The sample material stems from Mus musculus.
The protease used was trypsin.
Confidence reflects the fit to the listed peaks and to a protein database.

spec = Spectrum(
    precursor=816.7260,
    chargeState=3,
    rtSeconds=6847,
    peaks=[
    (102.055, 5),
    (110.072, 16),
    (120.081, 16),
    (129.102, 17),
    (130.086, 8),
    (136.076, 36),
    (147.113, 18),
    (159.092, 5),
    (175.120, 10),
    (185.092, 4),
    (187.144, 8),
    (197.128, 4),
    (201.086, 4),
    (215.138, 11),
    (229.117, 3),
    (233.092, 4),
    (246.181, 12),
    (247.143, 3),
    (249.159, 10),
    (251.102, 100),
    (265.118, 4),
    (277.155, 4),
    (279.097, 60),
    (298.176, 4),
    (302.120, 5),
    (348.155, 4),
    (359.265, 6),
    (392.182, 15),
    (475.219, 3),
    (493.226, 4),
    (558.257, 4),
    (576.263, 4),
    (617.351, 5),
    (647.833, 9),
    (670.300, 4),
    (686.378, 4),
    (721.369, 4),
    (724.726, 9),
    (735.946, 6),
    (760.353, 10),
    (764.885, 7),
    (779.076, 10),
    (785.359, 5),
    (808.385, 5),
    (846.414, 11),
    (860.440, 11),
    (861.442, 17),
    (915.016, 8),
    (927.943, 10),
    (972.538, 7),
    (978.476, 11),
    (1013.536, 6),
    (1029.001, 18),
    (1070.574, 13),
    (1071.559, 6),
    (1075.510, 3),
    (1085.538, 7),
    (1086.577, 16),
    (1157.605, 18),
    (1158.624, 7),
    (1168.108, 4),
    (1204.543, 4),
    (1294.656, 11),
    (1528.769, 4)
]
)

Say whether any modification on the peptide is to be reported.
Yes, as follows: deamidation on Q17.

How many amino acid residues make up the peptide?
A total of 21 residues.

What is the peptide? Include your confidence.
DYLTTYYSFHSGPVAEQ[Deamidated]EIVK (0.95)

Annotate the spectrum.
imm. E = 102.055; imm. H = 110.072; imm. F = 120.081; y1-18 = 129.102; y1-17 = 130.086; imm. Y = 136.076; y1 = 147.113; internal LT-28 = 187.144; internal PV = 197.128; internal AE = 201.086; internal LT = 215.138; y2 = 246.181; internal YL-28 = 249.159; a2 = 251.102; internal TY = 265.118; internal YL = 277.155; b2 = 279.097; y3 = 359.265; b3 = 392.182; b4-18 = 475.219; b4 = 493.226; b5-18 = 576.263; y5 = 617.351; y12^2 = 647.833; y13^2 = 721.369; y14^2 = 764.885; y15^2 = 846.414; y16^2 = 927.943; y17^2 = 978.476; y18^2 = 1029.001; y10 = 1070.574; y19^2 = 1085.538; y11 = 1157.605; y12 = 1294.656; y14 = 1528.769

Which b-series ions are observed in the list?
b2, b3 and b4.

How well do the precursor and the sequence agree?
The theoretical value, m/z 816.7250, yields a relative error of +1.2 ppm.